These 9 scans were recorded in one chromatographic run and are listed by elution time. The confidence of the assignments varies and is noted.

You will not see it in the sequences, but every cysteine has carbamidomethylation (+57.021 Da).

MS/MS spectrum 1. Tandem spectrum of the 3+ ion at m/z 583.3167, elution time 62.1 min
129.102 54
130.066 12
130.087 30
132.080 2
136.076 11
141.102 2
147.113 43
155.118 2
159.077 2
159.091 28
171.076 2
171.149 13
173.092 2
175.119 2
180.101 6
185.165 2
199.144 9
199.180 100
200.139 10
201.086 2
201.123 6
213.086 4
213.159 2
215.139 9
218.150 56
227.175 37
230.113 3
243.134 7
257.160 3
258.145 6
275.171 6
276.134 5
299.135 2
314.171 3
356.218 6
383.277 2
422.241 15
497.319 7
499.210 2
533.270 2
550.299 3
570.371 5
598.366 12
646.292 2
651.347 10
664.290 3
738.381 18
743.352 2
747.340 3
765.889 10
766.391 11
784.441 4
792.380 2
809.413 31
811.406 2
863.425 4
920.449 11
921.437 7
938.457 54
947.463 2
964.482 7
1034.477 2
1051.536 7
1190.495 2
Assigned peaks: y1-H2O = 129.102, y1-NH3 = 130.087, y1 = 147.113, y2-H2O = 257.160, y2-NH3 = 258.145, y2 = 275.171, internal-LEA = 314.171, internal-LLE = 356.218, y3 = 422.241, y4-NH3 = 533.270, y4 = 550.299, y5 = 651.347, y6 = 738.381, y7-NH3 = 792.380, y7 = 809.413, y8-H2O = 920.449, y8-NH3 = 921.437, y8 = 938.457, y9 = 1051.536
Likeliest peptide: [+42.0106]-VADQKLLEASTQFQK
Confidence: good, 90%
Alternative assignments: n/a
Mass error: +7.5 ppm
Cleavages seen: 9 of 14

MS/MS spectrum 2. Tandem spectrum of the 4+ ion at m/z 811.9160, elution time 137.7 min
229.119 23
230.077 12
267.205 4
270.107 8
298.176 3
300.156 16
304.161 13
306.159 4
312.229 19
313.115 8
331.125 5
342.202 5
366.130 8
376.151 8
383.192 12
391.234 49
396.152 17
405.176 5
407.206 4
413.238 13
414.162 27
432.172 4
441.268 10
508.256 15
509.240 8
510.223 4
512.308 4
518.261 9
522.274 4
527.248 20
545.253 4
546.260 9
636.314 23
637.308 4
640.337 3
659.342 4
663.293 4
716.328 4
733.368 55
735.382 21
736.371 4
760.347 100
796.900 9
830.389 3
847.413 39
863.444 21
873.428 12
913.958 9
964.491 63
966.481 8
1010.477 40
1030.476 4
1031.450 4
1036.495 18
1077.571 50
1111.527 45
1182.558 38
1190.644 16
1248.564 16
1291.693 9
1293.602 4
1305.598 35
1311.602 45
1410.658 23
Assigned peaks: y2 = 306.159, internal-DNT-H2O = 313.115, internal-DNT = 331.125, y3 = 407.206, internal-DNTT = 432.172, y4 = 508.256, b4 = 509.240, y5 = 636.314, y6 = 735.382, y7 = 863.444, y8 = 964.491, y9 = 1077.571, y10 = 1190.644, y11 = 1291.693
Likeliest peptide: [+42.0106]-HLDTTQQMIANSLKDNTTLLTQVQTTMR
Confidence: good, 90%
Alternative assignments: n/a
Mass error: +3.7 ppm
Cleavages seen: 11 of 27

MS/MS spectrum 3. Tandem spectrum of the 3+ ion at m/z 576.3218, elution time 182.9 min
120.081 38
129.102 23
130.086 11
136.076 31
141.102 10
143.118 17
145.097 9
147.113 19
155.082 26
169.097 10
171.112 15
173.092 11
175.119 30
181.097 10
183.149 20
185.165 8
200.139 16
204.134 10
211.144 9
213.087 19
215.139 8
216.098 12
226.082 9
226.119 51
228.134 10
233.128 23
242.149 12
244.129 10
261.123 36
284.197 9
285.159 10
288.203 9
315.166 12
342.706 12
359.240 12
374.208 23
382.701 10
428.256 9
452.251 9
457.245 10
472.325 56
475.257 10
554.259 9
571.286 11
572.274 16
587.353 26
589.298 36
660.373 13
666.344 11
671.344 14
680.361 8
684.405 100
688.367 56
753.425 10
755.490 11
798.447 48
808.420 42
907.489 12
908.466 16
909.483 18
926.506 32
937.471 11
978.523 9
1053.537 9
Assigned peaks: immonium Y = 136.076, y1 = 175.119, internal-PD = 213.087, internal-IT = 215.139, internal-TN = 216.098, a2 = 233.128, internal-LQ = 242.149, b2 = 261.123, y2 = 288.203, internal-TNV = 315.166, y6++ = 342.706, y3 = 359.240, b3 = 374.208, b4-H2O = 457.245, y4 = 472.325, b4 = 475.257, b5-H2O = 571.286, b5-NH3 = 572.274, y5 = 587.353, b5 = 589.298, a6 = 660.373, b6-NH3 = 671.344, y6 = 684.405, b6 = 688.367, y7 = 798.447, y8-NH3 = 909.483, y8 = 926.506
Likeliest peptide: PYITNVLQNPDLALR
Confidence: firm, 99%
Alternative assignments: n/a
Mass error: +1.3 ppm
Cleavages seen: 13 of 14

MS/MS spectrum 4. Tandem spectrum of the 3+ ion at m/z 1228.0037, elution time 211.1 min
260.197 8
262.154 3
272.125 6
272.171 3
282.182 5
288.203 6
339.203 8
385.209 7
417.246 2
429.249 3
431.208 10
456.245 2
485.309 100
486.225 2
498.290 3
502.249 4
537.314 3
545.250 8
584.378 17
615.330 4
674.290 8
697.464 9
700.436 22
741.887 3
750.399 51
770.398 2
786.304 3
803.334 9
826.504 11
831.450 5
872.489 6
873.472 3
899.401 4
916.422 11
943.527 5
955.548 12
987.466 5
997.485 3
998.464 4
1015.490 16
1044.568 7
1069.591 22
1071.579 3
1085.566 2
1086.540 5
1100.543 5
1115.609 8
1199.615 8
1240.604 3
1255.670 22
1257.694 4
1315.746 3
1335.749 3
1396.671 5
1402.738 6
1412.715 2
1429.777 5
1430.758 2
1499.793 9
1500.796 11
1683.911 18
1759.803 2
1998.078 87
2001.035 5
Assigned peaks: internal-AAE = 272.125, y2 = 288.203, internal-AAEL = 385.209, y3 = 417.246, y6 = 700.436, y15-H2O++ = 741.887, b15-NH3++ = 770.398, y8 = 872.489, y9 = 943.527, y10 = 1044.568, y11 = 1115.609, y13 = 1315.746, y14-NH3 = 1412.715, y14 = 1429.777, y15 = 1500.796, y20 = 1998.078
Likeliest peptide: EQQKKAAIISAEGDSKAAELIANSLATAGDGLIELR
Confidence: good, 90%
Alternative assignments: n/a
Mass error: +8.4 ppm
Cleavages seen: 11 of 35

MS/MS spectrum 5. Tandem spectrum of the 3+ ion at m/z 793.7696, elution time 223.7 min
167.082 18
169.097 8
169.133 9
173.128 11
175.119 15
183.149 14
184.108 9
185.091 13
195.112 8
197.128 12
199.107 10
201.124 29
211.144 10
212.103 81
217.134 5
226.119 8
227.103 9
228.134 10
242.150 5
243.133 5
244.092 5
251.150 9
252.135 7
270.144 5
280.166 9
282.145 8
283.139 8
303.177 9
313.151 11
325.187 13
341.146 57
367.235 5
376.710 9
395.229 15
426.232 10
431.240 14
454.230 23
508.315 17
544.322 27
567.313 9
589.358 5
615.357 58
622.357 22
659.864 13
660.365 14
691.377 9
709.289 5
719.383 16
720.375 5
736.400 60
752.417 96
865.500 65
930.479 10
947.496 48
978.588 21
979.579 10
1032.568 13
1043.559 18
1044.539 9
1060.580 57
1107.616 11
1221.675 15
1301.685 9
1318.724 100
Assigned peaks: internal-PS-H2O = 167.082, internal-SI-CO = 173.128, y1 = 175.119, internal-IP-CO = 183.149, internal-NP-CO = 184.108, internal-PS = 185.091, b2 = 195.112, internal-SI = 201.124, internal-IP = 211.144, internal-NP = 212.103, internal-LN = 228.134, internal-LQ = 242.150, internal-EI = 243.133, internal-NE = 244.092, internal-IH = 251.150, b3 = 282.145, y3 = 303.177, internal-PNI = 325.187, internal-PNE = 341.146, a4 = 367.235, y7++ = 376.710, b4 = 395.229, y4 = 431.240, internal-IPNE = 454.230, b5 = 508.315, y5 = 544.322, internal-PNEII = 567.313, y6 = 615.357, b6 = 622.357, y12++ = 659.864, y12++ iso1 = 660.365, b7-NH3 = 719.383, b7 = 736.400, y7 = 752.417, y8 = 865.500, b9-NH3 = 930.479, b9 = 947.496, y9 = 978.588, b10-NH3 = 1043.559, b10 = 1060.580, y10 = 1107.616, y11 = 1221.675, y12-NH3 = 1301.685, y12 = 1318.724
Likeliest peptide: PPSILNNPNIPNEIIHALQAGR with an M+1 precursor
Confidence: good, 90%
Alternative assignments: n/a
Cleavages seen: 18 of 21

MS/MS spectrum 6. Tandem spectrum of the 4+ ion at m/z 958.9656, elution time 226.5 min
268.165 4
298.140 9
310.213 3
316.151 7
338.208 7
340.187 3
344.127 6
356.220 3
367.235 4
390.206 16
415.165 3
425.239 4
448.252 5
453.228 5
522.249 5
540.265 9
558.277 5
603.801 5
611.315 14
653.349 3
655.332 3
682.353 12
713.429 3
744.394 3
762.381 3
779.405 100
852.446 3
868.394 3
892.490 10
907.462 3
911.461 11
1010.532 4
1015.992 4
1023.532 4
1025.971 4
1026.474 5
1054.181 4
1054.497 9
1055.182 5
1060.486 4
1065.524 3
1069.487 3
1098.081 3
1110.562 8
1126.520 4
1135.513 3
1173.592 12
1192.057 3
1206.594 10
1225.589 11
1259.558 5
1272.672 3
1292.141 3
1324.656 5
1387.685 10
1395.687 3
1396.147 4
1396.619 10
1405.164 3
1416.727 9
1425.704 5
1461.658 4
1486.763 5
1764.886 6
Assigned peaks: b3-H2O = 338.208, b3 = 356.220, y7++ = 390.206, y6 = 682.353, y7-NH3 = 762.381, y7 = 779.405, y8 = 892.490, y9 = 1023.532, y10 = 1110.562, y11 = 1225.589
Likeliest peptide: ELLDALPM[+15.9949]DAYTHGCILHPELTTDSMIPKYATAE
Confidence: tentative, 60%
Alternative assignments: n/a

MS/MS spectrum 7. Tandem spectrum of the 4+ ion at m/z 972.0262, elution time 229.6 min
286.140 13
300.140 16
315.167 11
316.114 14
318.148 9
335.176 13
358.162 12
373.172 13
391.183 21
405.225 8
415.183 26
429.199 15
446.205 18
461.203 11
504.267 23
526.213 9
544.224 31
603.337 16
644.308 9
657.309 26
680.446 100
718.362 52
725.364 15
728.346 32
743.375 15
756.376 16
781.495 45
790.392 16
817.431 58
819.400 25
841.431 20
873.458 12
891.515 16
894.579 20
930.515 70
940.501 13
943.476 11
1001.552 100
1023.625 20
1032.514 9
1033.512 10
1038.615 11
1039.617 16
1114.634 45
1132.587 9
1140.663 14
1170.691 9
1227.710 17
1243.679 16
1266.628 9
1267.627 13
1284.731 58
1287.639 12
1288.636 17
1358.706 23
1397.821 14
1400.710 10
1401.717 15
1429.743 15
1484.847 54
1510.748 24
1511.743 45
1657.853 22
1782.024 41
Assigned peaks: internal-MSV-H2O = 300.140, internal-SVQ = 315.167, internal-MSV = 318.148, internal-MSVQ = 446.205, y6 = 680.446, y7 = 781.495, y17++ = 891.515, y8 = 894.579, y9 = 1023.625, y10 = 1170.691, y11 = 1227.710, y12 = 1284.731, y13 = 1397.821, b13-NH3 = 1400.710, b13-NH3 iso1 = 1401.717, y14 = 1484.847, y17 = 1782.024
Likeliest peptide: [+43.0058]-NYEGSPIKVTLATLKMSVQPTVSLGGFEITPPVVLR
Confidence: good, 85%
Alternative assignments: n/a
Mass error: -9.4 ppm
Cleavages seen: 10 of 35

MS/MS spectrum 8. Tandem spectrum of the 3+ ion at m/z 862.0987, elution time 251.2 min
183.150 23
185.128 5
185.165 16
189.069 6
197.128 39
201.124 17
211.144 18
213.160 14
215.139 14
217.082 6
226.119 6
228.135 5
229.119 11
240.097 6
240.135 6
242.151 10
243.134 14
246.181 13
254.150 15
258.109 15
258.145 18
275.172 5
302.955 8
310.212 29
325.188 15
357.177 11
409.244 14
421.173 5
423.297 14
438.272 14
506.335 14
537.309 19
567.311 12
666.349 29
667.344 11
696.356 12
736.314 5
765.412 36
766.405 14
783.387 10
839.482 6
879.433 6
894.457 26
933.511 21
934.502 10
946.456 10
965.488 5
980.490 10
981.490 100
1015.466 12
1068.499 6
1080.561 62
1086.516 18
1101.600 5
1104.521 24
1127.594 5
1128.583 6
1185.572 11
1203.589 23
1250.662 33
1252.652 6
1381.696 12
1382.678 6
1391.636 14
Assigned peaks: internal-AL = 185.128, internal-IV-CO = 185.165, internal-MG = 189.069, internal-PV = 197.128, internal-EV-CO = 201.124, internal-IV = 213.160, internal-LE-CO = 215.139, internal-ES = 217.082, internal-EV = 229.119, internal-EQ-H2O = 240.097, internal-SAV-H2O = 240.135, internal-LE = 243.134, y2 = 246.181, b3 = 254.150, internal-EQ = 258.109, internal-SAV = 258.145, b4 = 325.188, internal-VEQ = 357.177, y3 = 409.244, internal-EQY = 421.173, b5 = 438.272, y4 = 537.309, b6 = 567.311, y5 = 666.349, b7 = 696.356, y6 = 765.412, b8 = 783.387, y7 = 894.457, b9 = 946.456, y8 = 981.490, b10-H2O = 1015.466, y9 = 1080.561, b11-H2O = 1086.516, b11 = 1104.521, b12-H2O = 1185.572, b12 = 1203.589, y11 = 1250.662, y12 = 1381.696, b14 = 1391.636
Likeliest peptide: GPVALEESYSAVMGIVSEVEQYVK
Confidence: firm, 99%
Alternative assignments: n/a
Mass error: -1.4 ppm
Cleavages seen: 19 of 23

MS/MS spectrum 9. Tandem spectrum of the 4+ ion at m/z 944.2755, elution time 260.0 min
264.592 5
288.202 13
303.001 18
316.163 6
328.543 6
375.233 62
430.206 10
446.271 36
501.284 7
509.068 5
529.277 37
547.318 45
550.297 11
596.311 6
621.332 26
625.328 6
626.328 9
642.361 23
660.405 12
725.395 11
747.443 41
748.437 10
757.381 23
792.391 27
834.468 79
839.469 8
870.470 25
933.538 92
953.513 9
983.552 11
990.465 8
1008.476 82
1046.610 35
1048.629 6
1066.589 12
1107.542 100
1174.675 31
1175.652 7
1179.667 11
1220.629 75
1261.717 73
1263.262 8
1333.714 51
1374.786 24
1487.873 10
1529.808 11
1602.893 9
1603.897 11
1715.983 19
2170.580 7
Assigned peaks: y2 = 288.202, y3 = 375.233, y4 = 446.271, y5 = 547.318, y6 = 660.405, y7 = 747.443, y8 = 834.468, y9 = 933.538, y10 = 1046.610, y11 = 1174.675, y21++ = 1175.652, y12 = 1261.717, y13 = 1374.786, y14 = 1487.873
Likeliest peptide: ICRRNLDIERPTYTNLNRLISQIVSSITASLR with an M+1 precursor
Confidence: good, 85%
Alternative assignments: n/a
Cleavages seen: 14 of 31

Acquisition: Organism(s): Homo sapiens. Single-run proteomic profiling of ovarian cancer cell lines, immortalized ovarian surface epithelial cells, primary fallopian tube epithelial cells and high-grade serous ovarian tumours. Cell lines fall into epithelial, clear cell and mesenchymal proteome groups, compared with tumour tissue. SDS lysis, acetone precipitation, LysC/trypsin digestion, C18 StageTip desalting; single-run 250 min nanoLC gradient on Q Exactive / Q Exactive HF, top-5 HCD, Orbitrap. Sample conditions: material: cell line; strain: OVCAR5. Acquired with HCD fragmentation.